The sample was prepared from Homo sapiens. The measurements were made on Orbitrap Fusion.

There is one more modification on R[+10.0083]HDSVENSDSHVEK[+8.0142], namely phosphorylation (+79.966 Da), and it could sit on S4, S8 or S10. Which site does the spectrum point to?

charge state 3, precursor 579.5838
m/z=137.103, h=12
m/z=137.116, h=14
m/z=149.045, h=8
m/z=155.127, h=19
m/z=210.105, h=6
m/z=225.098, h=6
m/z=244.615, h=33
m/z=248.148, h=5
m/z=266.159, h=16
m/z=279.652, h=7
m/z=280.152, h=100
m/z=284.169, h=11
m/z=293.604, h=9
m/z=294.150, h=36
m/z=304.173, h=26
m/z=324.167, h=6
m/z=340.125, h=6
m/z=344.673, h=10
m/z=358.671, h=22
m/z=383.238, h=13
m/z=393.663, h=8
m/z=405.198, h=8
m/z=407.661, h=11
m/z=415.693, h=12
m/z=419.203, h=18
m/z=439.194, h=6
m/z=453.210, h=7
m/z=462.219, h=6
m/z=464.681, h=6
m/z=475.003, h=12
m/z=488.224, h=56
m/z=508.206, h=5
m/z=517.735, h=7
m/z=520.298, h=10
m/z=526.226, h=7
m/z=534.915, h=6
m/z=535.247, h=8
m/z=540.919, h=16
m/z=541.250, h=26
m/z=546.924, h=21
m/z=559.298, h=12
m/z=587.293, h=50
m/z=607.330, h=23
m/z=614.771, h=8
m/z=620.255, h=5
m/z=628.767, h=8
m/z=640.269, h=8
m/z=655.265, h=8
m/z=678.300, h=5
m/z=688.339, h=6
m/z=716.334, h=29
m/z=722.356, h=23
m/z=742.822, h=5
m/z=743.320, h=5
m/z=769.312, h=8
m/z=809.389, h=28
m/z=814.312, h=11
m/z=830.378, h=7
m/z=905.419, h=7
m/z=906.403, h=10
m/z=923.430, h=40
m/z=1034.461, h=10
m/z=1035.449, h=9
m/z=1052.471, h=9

The modification lies on S4, hence R[+10.0083]HDS[+79.9663]VENSDSHVEK[+8.0142]. When tested against y7 at 809.389, b6 at 814.312 and y8 at 923.430, the placement at S4 holds and the placement at S8 does not. What is seen for y5 at 607.330, y7 at 809.389 and y8 at 923.430 fits S4 and does not fit S10.

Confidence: 99%
Explained peaks:
137.12 → y1-H2O
155.13 → y1
210.11 → b3^2+
225.10 → int SH
244.62 → b4-H3PO4^2+
266.16 → y2-H2O
284.17 → y2
293.60 → b4^2+
294.15 → b5-H3PO4^2+
304.17 → b2
324.17 → int SHV
340.13 → int DSH
358.67 → b6-H3PO4^2+
383.24 → y3
405.20 → y7^2+
407.66 → b6^2+
415.69 → b7-H3PO4^2+
419.20 → b3
439.19 → int DSHV
453.21 → y8-H2O^2+
462.22 → y8^2+
464.68 → b7^2+
488.22 → b4-H3PO4
517.74 → y9-H2O^2+
520.30 → y4
546.92 → prec-H3PO4^3+
587.29 → b5-H3PO4
607.33 → y5
628.77 → b11-H3PO4^2+
678.30 → b12-H3PO4^2+
716.33 → b6-H3PO4
722.36 → y6
742.82 → b13-H3PO4^2+
743.32 → b13-H3PO4^2+ isotope
809.39 → y7
814.31 → b6
830.38 → b7-H3PO4
905.42 → y8-H2O
906.40 → y8-NH3
923.43 → y8
1034.46 → y9-H2O
1035.45 → y9-NH3
1052.47 → y9